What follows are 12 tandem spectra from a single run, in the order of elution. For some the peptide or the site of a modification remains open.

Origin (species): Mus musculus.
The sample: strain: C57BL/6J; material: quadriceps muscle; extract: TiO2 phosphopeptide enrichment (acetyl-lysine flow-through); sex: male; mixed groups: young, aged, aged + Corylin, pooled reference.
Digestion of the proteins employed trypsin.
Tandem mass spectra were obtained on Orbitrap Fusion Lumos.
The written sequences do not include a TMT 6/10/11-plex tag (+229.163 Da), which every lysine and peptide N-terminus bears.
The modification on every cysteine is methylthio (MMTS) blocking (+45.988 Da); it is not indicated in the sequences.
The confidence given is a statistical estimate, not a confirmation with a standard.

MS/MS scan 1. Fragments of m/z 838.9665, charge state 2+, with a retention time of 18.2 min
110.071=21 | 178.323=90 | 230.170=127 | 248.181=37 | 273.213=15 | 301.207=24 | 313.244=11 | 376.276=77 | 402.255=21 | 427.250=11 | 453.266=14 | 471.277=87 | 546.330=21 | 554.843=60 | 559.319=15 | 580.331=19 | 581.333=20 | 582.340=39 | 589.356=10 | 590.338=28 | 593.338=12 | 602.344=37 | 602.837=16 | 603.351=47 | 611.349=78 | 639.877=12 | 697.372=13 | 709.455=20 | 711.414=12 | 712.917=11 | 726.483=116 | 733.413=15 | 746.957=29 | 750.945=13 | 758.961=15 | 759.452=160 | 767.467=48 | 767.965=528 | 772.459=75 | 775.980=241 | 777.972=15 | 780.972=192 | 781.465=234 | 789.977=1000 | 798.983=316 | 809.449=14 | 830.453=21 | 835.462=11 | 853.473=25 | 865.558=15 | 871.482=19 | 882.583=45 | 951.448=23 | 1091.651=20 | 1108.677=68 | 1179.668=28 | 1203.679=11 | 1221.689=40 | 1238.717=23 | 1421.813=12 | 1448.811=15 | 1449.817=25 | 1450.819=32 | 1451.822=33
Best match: ATS[Phospho]PERPPRK
Confidence: 99%
Modified residues: phosphorylation on S3
Calculated monoisotopic mass: 1675.9177 Da
Observed mass: 1675.918 Da
Fragment annotation: {"789.977": "prec-H3PO4++", "230.170": "tag ion", "726.483": "y4", "471.277": "b3-H3PO4", "376.276": "y1", "1108.677": "y7", "554.843": "y7++", "882.583": "y5", "602.344": "b9-H3PO4++", "853.473": "b6-H3PO4", "301.207": "b1", "951.448": "b6", "402.255": "b2", "546.330": "y7-NH3++", "830.453": "prec-NH3++", "1091.651": "y7-NH3", "709.455": "y4-NH3", "733.413": "int(PERPPR)", "865.558": "y5-NH3", "273.213": "a1", "697.372": "b5-H3PO4", "639.877": "y9-H3PO4++", "1203.679": "b9-H3PO4", "589.356": "y8-H3PO4++"}

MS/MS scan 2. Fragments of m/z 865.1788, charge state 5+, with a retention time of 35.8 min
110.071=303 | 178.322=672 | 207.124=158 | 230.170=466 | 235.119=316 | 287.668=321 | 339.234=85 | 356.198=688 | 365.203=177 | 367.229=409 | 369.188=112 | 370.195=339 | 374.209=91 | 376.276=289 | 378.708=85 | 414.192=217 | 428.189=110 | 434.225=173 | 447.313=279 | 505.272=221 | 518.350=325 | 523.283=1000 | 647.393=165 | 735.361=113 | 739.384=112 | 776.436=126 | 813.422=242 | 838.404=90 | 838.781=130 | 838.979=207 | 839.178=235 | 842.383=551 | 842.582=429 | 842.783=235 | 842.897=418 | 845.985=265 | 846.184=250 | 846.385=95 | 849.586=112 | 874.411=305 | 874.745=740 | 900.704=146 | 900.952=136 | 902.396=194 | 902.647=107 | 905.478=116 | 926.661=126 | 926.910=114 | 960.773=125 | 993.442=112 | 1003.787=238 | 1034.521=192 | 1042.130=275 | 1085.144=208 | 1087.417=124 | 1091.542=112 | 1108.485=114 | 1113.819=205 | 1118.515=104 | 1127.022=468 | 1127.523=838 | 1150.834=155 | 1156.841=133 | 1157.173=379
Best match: HSS[Phospho]PHQSEDEEEPRDGPLGEDSERYDEEEEAAK
Confidence: 70%
Alternative assignments: HS[Phospho]SPHQSEDEEEPRDGPLGEDSERYDEEEEAAK, probability 15%
These differ only in where the modification sits.
Observed mass: 4320.858 Da
Fragment annotation (top candidate): {"523.283": "b3-H3PO4", "1127.523": "y18++ isotope", "874.745": "y21+++ isotope", "1127.022": "y18++", "230.170": "tag ion", "842.897": "y12++", "367.229": "b1", "518.350": "y3", "874.411": "y21+++", "110.071": "immonium H", "376.276": "y1", "447.313": "y2", "1113.819": "y27+++", "1034.521": "y7", "647.393": "y4", "776.436": "y5", "905.478": "y6", "993.442": "y15++", "369.188": "int(PRD)", "428.189": "b5++", "1118.515": "y18-NH3++", "339.234": "a1"}

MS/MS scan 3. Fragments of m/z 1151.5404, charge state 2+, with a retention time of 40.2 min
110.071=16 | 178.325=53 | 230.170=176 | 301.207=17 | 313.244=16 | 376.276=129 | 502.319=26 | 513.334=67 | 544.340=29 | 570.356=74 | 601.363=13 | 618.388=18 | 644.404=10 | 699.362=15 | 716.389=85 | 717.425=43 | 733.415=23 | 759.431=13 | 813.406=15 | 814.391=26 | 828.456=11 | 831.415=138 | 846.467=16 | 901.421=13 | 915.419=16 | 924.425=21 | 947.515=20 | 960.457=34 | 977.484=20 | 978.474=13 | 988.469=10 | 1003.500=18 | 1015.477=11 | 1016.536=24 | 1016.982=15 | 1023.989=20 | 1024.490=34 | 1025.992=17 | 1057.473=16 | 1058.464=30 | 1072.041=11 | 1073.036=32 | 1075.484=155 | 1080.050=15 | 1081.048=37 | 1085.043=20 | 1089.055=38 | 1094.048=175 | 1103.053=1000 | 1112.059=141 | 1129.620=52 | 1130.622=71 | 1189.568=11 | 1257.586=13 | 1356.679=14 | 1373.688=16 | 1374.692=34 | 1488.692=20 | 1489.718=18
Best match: ASRGDDEDIS[Phospho]TEFGHK
Confidence: 98%
Modified residues: phosphorylation on S10
Calculated monoisotopic mass: 2301.0680 Da
Observed mass: 2301.066 Da
Fragment annotation: {"230.170": "tag ion", "1075.484": "b8", "831.415": "b6", "376.276": "y1", "716.389": "b5", "570.356": "y3", "1130.622": "y8-H3PO4 isotope", "513.334": "y2", "1129.620": "y8-H3PO4", "717.425": "y4", "960.457": "b7", "1058.464": "b8-NH3", "544.340": "b3", "814.391": "b6-NH3", "1016.536": "y7-H3PO4", "947.515": "y6", "301.207": "b1", "1373.688": "y10-H3PO4", "1057.473": "b8-H2O", "110.071": "immonium H", "846.467": "y5", "699.362": "b5-NH3", "813.406": "b6-H2O", "1257.586": "b10-H3PO4", "601.363": "b4", "828.456": "y5-H2O"}

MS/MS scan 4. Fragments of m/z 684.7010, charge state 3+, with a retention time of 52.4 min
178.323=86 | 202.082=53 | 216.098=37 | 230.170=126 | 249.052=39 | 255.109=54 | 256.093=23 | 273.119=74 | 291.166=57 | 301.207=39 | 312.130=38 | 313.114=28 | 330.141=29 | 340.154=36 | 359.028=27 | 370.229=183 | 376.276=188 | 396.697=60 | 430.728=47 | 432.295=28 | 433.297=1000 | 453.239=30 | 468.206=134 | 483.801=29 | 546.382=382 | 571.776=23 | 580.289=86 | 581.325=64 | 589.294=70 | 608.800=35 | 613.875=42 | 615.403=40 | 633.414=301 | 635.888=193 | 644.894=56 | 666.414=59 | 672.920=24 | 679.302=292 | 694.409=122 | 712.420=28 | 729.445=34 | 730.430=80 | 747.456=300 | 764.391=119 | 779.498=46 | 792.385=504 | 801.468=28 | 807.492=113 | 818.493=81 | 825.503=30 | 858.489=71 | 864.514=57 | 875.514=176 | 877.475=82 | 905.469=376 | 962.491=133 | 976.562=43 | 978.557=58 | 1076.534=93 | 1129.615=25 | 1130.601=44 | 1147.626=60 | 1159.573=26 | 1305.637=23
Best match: AS[Phospho]PNLIGNTGANSLGK
Confidence: 99%
Modified residues: phosphorylation on S2
Calculated monoisotopic mass: 2051.0818 Da
Observed mass: 2051.081 Da
Fragment annotation: {"433.297": "y2", "792.385": "b5", "546.382": "y3", "905.469": "b6", "633.414": "y4", "747.456": "y5", "679.302": "b4", "376.276": "y1", "370.229": "b2-H3PO4", "875.514": "y7", "468.206": "b2", "962.491": "b7", "230.170": "tag ion", "694.409": "b5-H3PO4", "764.391": "a5", "807.492": "b6-H3PO4", "1076.534": "b8", "877.475": "a6", "818.493": "y6", "730.430": "y5-NH3", "273.119": "int(GNT)", "858.489": "y7-NH3", "581.325": "b4-H3PO4", "1147.626": "y10", "978.557": "b8-H3PO4", "864.514": "b7-H3PO4", "255.109": "int(GNT-H2O)", "202.082": "int(NS)", "1130.601": "y10-NH3", "976.562": "y8", "615.403": "y4-H2O", "301.207": "b1", "216.098": "int(NT)", "729.445": "y5-H2O", "330.141": "int(GNTG)", "801.468": "y6-NH3", "1159.573": "b9-H2O", "1129.615": "y10-H2O", "1305.637": "b11"}

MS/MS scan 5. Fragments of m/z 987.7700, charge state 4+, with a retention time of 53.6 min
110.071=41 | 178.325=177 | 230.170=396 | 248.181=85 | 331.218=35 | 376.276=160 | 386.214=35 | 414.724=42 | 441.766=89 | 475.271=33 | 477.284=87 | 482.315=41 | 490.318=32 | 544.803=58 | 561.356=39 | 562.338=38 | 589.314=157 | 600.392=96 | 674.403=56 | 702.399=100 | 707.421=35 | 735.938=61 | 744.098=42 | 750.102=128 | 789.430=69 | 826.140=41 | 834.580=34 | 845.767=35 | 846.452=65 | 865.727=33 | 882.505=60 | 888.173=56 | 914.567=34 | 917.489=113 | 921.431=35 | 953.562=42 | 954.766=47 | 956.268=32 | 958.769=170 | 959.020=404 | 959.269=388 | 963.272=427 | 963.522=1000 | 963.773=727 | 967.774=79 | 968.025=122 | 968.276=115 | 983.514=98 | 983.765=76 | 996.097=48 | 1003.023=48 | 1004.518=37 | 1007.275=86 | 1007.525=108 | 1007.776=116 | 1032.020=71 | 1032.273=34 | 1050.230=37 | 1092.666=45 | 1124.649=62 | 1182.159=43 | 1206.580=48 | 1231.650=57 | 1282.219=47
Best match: TGSNISGASSDVS[Phospho]LDEQYKHQLEETKK
Confidence: 70%
Alternative assignments: TGSNISGASS[Phospho]DVSLDEQYKHQLEETKK, probability 25%
These differ only in where the modification sits.
Observed mass: 3947.051 Da
Fragment annotation (top candidate): {"963.522": "prec-H3PO4++++ isotope", "963.773": "prec-H3PO4++++ 2nd isotope", "963.272": "prec-H3PO4++++", "230.170": "tag ion", "376.276": "y1", "589.314": "b4", "750.102": "y12+++", "917.489": "b8", "702.399": "b5", "983.514": "prec-NH3++++", "983.765": "prec-NH3++++ isotope", "789.430": "b6", "846.452": "b7", "1124.649": "y12++", "735.938": "y8++", "674.403": "a5", "996.097": "y10++", "1206.580": "b11", "1092.666": "y5", "1182.159": "y13++", "826.140": "y14+++", "482.315": "y4++", "110.071": "immonium H", "1004.518": "b9", "331.218": "b1", "834.580": "y3", "914.567": "y9++", "475.271": "b3"}

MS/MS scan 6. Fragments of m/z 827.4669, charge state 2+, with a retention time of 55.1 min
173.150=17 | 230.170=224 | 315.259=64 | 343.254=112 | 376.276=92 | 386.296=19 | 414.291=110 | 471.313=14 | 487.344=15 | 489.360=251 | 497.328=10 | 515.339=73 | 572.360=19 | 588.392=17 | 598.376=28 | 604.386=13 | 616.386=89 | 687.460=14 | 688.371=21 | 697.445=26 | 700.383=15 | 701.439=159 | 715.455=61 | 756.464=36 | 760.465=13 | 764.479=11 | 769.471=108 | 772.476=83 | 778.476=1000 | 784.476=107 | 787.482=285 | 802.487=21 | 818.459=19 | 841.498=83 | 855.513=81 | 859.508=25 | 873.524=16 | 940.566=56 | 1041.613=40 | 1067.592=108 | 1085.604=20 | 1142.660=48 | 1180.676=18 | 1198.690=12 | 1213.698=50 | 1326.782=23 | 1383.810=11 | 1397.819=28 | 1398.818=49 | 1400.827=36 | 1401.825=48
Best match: LATTVS[Phospho]APDLK
Confidence: 99%
Modified residues: phosphorylation on S6
Calculated monoisotopic mass: 1652.9156 Da
Observed mass: 1652.919 Da
Fragment annotation: {"778.476": "prec-H3PO4++", "489.360": "y2", "230.170": "tag ion", "701.439": "y4", "343.254": "b1", "414.291": "b2", "1067.592": "b9-H3PO4", "784.476": "b6-H3PO4", "376.276": "y1", "616.386": "b4", "841.498": "y6-H3PO4", "772.476": "y5", "855.513": "b7-H3PO4", "515.339": "b3", "315.259": "a1", "715.455": "b5", "940.566": "y7-H3PO4", "1213.698": "y10-H3PO4", "1142.660": "y9-H3PO4", "1041.613": "y8-H3PO4", "598.376": "b4-H2O", "697.445": "b5-H2O", "818.459": "prec-H2O++", "386.296": "a2", "1180.676": "b10-H3PO4", "588.392": "a4", "487.344": "a3", "687.460": "a5", "604.386": "y3", "497.328": "b3-H2O"}

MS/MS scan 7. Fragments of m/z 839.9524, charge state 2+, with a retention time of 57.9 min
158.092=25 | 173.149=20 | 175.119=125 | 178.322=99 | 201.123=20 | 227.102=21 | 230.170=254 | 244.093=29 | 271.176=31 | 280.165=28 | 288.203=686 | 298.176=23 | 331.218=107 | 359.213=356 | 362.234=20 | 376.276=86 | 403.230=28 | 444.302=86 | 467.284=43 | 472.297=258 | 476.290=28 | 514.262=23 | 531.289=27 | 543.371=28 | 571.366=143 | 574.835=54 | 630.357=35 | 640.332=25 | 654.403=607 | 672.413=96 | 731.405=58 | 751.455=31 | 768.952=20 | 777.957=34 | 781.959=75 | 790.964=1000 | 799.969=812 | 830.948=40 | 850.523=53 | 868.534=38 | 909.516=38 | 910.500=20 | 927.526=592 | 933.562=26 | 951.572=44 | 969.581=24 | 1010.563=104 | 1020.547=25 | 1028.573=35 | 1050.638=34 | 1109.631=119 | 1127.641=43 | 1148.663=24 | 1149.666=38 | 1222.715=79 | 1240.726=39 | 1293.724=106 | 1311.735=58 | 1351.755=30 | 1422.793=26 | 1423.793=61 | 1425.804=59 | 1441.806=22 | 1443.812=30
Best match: EIVT[Phospho]PVTVQDLR
Confidence: 99%
Modified residues: phosphorylation on T4
Calculated monoisotopic mass: 1677.8905 Da
Observed mass: 1677.890 Da
Fragment annotation: {"790.964": "prec-H3PO4++", "288.203": "y2", "654.403": "b4-H3PO4", "927.526": "y8", "359.213": "b1", "472.297": "b2", "230.170": "tag ion", "571.366": "b3", "175.119": "y1", "1109.631": "y10-H3PO4", "331.218": "a1", "1293.724": "b10-H3PO4", "1010.563": "y9-H3PO4", "444.302": "a2", "1222.715": "y11-H3PO4", "731.405": "y6", "850.523": "b6-H3PO4", "951.572": "b7-H3PO4", "830.948": "prec-H2O++", "909.516": "y8-H2O", "630.357": "y5", "1050.638": "b8-H3PO4", "271.176": "y2-NH3", "751.455": "b5-H3PO4", "244.093": "int(QD)", "280.165": "int(PVT-H2O)", "403.230": "y3", "543.371": "a3", "531.289": "y4", "640.332": "int(PVTVQD)", "158.092": "y1-NH3", "298.176": "int(PVT)", "514.262": "y4-NH3", "910.500": "y8-NH3", "201.123": "int(VT)"}

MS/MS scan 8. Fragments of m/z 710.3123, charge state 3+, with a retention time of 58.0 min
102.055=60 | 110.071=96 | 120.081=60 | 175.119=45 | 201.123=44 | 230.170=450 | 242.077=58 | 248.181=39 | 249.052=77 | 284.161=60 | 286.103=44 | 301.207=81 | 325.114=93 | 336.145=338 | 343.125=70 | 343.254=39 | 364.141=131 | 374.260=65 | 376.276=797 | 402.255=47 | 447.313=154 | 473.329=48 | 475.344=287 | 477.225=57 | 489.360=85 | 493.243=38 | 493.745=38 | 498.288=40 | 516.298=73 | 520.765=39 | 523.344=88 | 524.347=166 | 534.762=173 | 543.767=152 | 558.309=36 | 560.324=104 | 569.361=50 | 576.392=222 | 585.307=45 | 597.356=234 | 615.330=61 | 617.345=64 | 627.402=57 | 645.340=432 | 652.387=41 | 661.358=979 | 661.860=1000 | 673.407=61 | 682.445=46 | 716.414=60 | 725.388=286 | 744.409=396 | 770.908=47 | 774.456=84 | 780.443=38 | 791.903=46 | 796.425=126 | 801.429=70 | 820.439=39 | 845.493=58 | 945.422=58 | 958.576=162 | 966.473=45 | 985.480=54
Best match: ATNEVGS[Phospho]DTCACTVK
Confidence: 95%
Modified residues: phosphorylation on S7
Calculated monoisotopic mass: 2127.9116 Da
Observed mass: 2127.915 Da
Fragment annotation: {"376.276": "y1", "230.170": "tag ion", "645.340": "b4", "744.409": "b5", "475.344": "y2", "725.388": "y4", "576.392": "y3", "796.425": "y5", "301.207": "b1", "516.298": "b3", "801.429": "b6", "374.260": "a2", "617.345": "a4", "102.055": "immonium E", "716.414": "a5", "945.422": "y6", "985.480": "b8-H3PO4", "402.255": "b2", "498.288": "b3-H2O"}

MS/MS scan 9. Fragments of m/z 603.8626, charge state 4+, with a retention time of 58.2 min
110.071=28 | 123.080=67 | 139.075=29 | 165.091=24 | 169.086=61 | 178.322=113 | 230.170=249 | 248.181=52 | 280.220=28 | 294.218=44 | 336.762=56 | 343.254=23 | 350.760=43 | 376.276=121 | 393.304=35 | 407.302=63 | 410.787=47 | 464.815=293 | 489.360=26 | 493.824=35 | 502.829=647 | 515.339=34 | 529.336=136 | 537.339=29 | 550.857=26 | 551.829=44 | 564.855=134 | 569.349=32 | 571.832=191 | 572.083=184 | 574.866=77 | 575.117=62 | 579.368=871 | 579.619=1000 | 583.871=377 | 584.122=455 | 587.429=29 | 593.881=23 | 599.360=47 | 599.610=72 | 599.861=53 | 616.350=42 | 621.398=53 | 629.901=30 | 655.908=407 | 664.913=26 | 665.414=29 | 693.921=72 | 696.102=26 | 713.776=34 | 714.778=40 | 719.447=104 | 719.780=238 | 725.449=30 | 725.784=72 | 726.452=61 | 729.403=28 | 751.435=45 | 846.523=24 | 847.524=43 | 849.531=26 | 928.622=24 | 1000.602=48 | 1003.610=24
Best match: KLLDEALS[Phospho]PSSKK
Confidence: 95%
Modified residues: phosphorylation on S8
Calculated monoisotopic mass: 2411.4212 Da
Observed mass: 2411.421 Da
Fragment annotation: {"579.619": "prec-H3PO4++++ isotope", "579.368": "prec-H3PO4++++", "502.829": "y5++", "655.908": "b8-H3PO4++", "464.815": "b4++", "230.170": "tag ion", "529.336": "b5++", "564.855": "b6++", "376.276": "y1", "693.921": "y9-H3PO4++", "599.610": "prec-NH3++++", "407.302": "b3++", "599.861": "prec-NH3++++ isotope", "621.398": "b7++", "599.360": "prec-H2O++++", "410.787": "y3++", "751.435": "y10-H3PO4++", "294.218": "b1++", "350.760": "b2++", "493.824": "y5-H2O++", "587.429": "b1", "537.339": "y6-H3PO4++", "928.622": "b4", "593.881": "y7-H3PO4++"}

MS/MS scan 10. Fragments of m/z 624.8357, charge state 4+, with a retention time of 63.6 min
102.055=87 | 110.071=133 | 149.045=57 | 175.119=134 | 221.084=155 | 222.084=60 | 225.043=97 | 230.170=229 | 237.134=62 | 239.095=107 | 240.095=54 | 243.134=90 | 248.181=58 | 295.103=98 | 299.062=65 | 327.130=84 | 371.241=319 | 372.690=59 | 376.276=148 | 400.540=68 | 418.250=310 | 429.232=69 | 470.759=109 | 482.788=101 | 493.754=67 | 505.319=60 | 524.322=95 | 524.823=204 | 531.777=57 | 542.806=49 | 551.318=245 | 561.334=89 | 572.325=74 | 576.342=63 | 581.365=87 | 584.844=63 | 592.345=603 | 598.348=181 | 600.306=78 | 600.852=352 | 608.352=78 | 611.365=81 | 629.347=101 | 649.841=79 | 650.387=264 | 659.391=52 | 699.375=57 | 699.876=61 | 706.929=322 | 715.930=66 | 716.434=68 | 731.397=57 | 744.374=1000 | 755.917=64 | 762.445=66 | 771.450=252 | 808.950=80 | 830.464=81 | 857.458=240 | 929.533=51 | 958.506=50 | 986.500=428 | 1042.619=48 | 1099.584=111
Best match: STPGGDLELVVHLSRPGT[Phospho]PVR
Confidence: 80%
Alternative assignments: STPGGDLELVVHLS[Phospho]RPGTPVR, probability 20%
These differ only in where the modification sits.
Observed mass: 2495.314 Da
Fragment annotation (top candidate): {"744.374": "b6", "986.500": "b8", "600.852": "y11-H3PO4++", "706.929": "y13-H3PO4++", "371.241": "y3", "418.250": "b2", "650.387": "y12-H3PO4++", "771.450": "y14-H3PO4++", "551.318": "y10-H3PO4++", "857.458": "b7", "230.170": "tag ion", "175.119": "y1", "110.071": "immonium H", "1099.584": "b9", "482.788": "y9-H3PO4++", "629.347": "b5", "243.134": "int(LE)", "102.055": "immonium E", "327.130": "int(PGGD)", "808.950": "b14-H2O++", "649.841": "y11++", "600.306": "y10++", "608.352": "y6-H3PO4", "572.325": "b4", "400.540": "y10+++", "755.917": "y13++", "237.134": "int(VH)", "699.876": "y12++ isotope", "699.375": "y12++", "531.777": "y9++", "958.506": "a8"}

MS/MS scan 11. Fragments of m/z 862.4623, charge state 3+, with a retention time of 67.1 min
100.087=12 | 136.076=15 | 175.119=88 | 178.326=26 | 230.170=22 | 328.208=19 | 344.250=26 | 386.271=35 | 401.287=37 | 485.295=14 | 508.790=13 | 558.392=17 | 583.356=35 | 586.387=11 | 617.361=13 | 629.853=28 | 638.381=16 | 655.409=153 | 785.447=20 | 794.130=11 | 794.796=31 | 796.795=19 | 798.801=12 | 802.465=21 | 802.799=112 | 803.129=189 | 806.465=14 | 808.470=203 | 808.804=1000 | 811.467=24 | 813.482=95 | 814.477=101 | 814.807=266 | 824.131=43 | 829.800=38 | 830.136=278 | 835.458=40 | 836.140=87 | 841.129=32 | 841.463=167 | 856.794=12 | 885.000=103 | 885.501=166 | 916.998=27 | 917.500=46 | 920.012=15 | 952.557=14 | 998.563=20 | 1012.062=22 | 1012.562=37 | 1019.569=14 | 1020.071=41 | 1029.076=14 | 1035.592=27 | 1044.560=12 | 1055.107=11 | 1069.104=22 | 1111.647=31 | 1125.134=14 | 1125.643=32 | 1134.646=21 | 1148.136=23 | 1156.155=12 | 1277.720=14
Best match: RSLS[Phospho]PTYIELM[Oxidation]RPVSELIR
Confidence: 98%
Modified residues: phosphorylation on S4 and oxidation on M11
Calculated monoisotopic mass: 2584.3651 Da
Observed mass: 2584.365 Da
Fragment annotation: {"885.501": "y15-CH4SO++ isotope", "655.409": "b4-H3PO4", "885.000": "y15-CH4SO++", "813.482": "y7", "175.119": "y1", "917.500": "y15++ isotope", "829.800": "prec-H3PO4+++", "401.287": "y3", "386.271": "b1", "841.129": "prec-CH4SO+++", "629.853": "b9-H3PO4++", "916.998": "y15++", "230.170": "tag ion", "328.208": "b4-H3PO4++", "558.392": "a3", "136.076": "immonium Y", "952.557": "y8-NH3", "485.295": "y8++", "508.790": "b7-H3PO4++", "617.361": "y5", "856.794": "prec-NH3+++", "586.387": "b3"}

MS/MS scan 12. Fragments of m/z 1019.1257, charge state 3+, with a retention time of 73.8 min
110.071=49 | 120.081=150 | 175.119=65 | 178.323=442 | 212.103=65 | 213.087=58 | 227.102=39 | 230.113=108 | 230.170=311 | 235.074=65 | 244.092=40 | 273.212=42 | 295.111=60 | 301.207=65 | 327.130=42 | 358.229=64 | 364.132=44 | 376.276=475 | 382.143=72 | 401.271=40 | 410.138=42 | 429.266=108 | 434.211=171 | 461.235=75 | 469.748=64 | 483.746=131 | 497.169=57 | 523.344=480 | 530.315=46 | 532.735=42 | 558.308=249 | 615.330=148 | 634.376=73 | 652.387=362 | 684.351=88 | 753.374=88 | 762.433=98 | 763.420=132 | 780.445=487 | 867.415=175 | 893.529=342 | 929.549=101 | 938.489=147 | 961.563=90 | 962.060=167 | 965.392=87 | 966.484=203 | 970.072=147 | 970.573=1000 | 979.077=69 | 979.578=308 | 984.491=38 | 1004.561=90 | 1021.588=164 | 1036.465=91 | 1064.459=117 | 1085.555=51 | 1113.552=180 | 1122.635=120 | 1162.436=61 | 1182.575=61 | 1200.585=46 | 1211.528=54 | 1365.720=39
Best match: AGAEGS[Phospho]S[Phospho]NVFSM[Oxidation]FDQTQIQEFK
Confidence: 99%
Modified residues: phosphorylation on S6, phosphorylation on S7 and oxidation on M12
Calculated monoisotopic mass: 3054.3489 Da
Observed mass: 3054.355 Da
Fragment annotation: {"780.445": "y4", "523.344": "y2", "376.276": "y1", "652.387": "y3", "893.529": "y5", "230.170": "tag ion", "558.308": "b4", "1021.588": "y6", "120.081": "immonium F", "615.330": "b5", "763.420": "y4-NH3", "1122.635": "y7", "1064.459": "b9-H3PO4", "230.113": "int(QT)", "429.266": "b3", "762.433": "y4-H2O", "1004.561": "y6-NH3", "684.351": "b6-H3PO4", "965.392": "b8-H3PO4", "634.376": "y3-H2O", "382.143": "int(FSM[Oxidation])", "301.207": "b1", "212.103": "int(QT-H2O)", "235.074": "int(SM[Oxidation])", "358.229": "b2", "1162.436": "b9", "295.111": "int(M[Oxidation]F)", "497.169": "int(SM[Oxidation]FD)", "1211.528": "b10-H3PO4", "530.315": "a4", "364.132": "int(FSM[Oxidation]-H2O)", "273.212": "a1", "410.138": "int(M[Oxidation]FD)", "244.092": "int(DQ)", "401.271": "a3", "1365.720": "y9"}